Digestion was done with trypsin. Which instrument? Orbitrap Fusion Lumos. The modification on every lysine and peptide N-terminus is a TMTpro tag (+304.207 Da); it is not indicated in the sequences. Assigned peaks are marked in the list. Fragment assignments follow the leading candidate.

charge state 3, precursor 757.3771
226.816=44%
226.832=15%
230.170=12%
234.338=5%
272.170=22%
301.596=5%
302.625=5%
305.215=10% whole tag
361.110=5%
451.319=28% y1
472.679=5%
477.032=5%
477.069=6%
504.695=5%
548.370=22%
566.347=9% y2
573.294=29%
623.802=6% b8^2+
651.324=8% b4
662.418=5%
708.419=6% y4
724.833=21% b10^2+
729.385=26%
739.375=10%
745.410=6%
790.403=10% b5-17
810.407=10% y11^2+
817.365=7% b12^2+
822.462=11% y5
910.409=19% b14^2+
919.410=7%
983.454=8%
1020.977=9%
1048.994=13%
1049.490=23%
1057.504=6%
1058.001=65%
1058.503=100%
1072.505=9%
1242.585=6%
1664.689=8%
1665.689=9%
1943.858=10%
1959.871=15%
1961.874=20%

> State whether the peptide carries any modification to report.
Yes, this peptide carries deamidation on Q8.

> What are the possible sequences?
GSSDRYFQ[Deamidated]SDNAADK
ID confidence: fairly high, 95%
Other candidates: nothing close